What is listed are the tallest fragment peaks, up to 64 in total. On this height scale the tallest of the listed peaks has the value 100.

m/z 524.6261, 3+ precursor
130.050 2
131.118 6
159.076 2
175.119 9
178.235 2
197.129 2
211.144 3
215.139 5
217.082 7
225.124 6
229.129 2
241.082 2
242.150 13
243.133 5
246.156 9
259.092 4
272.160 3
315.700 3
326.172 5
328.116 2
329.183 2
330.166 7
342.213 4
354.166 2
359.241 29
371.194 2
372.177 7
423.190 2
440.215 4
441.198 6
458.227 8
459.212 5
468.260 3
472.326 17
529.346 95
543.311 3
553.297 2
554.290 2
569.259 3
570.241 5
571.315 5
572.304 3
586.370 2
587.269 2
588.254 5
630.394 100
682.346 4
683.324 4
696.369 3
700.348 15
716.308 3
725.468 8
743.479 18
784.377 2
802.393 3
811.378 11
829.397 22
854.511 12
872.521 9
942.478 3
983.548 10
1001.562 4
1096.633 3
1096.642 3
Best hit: LQSELEELTGILAR
Assignment confidence: confident
Modified residues: none; Chemical formula: C68H118N18O24; Calculated mass: 1570.8566 Da; Share of listed intensity explained: 89%; Bonds covered: 12 of 13; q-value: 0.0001; Taxon: Trichoplusia ni
Assigned peaks:
y1	175.119
y2	246.156
y3	359.241
y4	472.326
y5	529.346
y6	630.394
y6++	315.700
y7	743.479
y8	872.521
y9	1001.562
b2	242.150
b3	329.183
b4	458.227
b5	571.315
b6	700.348
b7	829.397
b8	942.478
y2-NH3	229.129
y3-NH3	342.213
y7-H2O	725.468
y8-H2O	854.511
y9-H2O	983.548
y10-H2O	1096.633
b2-NH3	225.124
b4-H2O	440.215
b4-NH3	441.198
b5-H2O	553.297
b6-H2O	682.346
b6-NH3	683.324
b7-H2O	811.378
a5	543.311
internal TG	159.076
internal LT-H2O	197.129
internal LT	215.139
internal SE	217.082
internal EE-H2O	241.082
internal EL	243.133
internal EE	259.092
internal LTG	272.160
internal SEL	330.166
internal ELE-H2O	354.166
internal ELE	372.177
internal SELE	459.212

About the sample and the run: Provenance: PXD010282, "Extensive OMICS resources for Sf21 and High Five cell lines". The study covers Spodoptera frugiperda and Trichoplusia ni. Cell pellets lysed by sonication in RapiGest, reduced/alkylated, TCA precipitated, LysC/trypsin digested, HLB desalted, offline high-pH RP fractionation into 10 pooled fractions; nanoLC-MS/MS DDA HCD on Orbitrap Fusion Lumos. Sample details: strain: High Five; material: cells; extract: tryptic peptides, high pH reversed-phase prefractionated; method: MaxQuant Andromeda peak list, HCD FTMS. Cleavage enzyme: trypsin. Fragment m/z values are singly charged equivalents where a charge could be assigned, and as recorded otherwise.